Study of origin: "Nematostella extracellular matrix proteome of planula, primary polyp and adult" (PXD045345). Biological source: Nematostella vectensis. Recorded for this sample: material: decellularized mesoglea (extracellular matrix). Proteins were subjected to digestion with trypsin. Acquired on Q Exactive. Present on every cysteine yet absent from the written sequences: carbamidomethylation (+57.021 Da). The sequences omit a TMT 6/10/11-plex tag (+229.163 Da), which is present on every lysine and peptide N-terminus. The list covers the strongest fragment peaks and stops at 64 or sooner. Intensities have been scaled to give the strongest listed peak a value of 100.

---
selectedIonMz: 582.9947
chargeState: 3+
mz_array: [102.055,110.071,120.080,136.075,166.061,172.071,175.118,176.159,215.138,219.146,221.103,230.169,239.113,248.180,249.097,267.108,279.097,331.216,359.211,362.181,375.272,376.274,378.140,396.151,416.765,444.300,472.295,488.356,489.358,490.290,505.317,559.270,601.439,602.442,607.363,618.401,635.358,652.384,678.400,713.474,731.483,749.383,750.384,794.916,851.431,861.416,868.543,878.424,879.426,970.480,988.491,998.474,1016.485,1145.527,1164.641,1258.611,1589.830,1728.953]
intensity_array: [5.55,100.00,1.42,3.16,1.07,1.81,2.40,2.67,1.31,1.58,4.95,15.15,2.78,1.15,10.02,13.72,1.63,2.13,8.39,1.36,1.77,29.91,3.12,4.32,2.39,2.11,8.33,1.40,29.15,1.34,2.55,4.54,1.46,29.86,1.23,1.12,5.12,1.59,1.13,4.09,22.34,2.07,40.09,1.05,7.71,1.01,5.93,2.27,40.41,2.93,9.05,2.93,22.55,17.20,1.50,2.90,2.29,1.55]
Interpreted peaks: 376.274 = y1; 489.358 = y2; 602.442 = y3; 731.483 = y4; 868.543 = y5; 359.211 = b1; 472.295 = b2; 635.358 = b3; 750.384 = b4; 879.426 = b5; 1016.485 = b6; 1145.527 = b7; 1258.611 = b8; 713.474 = y4-H2O; 490.290 = y6-H2O^2+; 861.416 = b5-H2O; 998.474 = b6-H2O; 331.216 = a1; 444.300 = a2; 607.363 = a3; 851.431 = a5; 988.491 = a6; 239.113 = int. EH-CO; 249.097 = int. EH-H2O; 267.108 = int. EH; 279.097 = int. YD; 378.140 = int. EHE-H2O; 396.151 = int. EHE; 102.055 = imm E; 110.071 = imm H; 136.075 = imm Y; 230.169 = whole tag
Proposed sequence: EIYDEHELLK
Confidence: 99%
Alternatives: none
Chemical formula: C74[13C]8H129N15[15N]2O24 | Calculated mass: 1745.9605 Da | Neutral mass: 1745.962 Da | Order not fixed by the main ion series: none